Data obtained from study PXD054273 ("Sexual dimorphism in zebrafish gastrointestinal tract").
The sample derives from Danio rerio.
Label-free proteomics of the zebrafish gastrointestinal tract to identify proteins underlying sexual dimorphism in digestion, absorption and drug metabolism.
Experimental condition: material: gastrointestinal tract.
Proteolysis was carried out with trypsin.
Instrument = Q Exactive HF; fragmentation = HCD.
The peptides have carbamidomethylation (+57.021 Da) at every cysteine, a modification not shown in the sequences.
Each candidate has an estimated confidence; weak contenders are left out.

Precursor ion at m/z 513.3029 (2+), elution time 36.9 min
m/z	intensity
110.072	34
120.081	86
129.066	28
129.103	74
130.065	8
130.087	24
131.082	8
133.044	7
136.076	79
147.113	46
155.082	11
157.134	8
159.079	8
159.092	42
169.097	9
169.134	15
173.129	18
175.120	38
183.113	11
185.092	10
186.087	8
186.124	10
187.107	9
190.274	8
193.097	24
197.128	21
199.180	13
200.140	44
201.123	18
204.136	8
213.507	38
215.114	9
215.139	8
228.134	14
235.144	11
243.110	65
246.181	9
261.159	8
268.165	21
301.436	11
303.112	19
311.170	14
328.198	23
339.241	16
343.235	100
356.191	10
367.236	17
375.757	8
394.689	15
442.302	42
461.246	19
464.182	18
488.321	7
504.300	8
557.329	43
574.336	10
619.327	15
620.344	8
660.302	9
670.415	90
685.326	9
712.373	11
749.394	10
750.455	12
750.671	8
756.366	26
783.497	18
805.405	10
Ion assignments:
147.113,y1 +K
246.181,y2 +V
343.235,y3 +P
442.302,y4 +V
557.329,y5 +D
670.415,y6 +I
783.497,y7 +I
129.066,b2 +GA
243.110,b3 +N
356.191,b4 +I
129.103,y1-H2O
130.087,y1-NH3
215.114,a3
328.198,a4
504.300,precursor-H2O 2+
Interpretation: GANIIDVPVK, probability 99%
Modified residues: none
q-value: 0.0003
Observed mass: 1024.591 Da
Peptide ends: one end was not made by the enzyme
Order taken from the database: G1-A2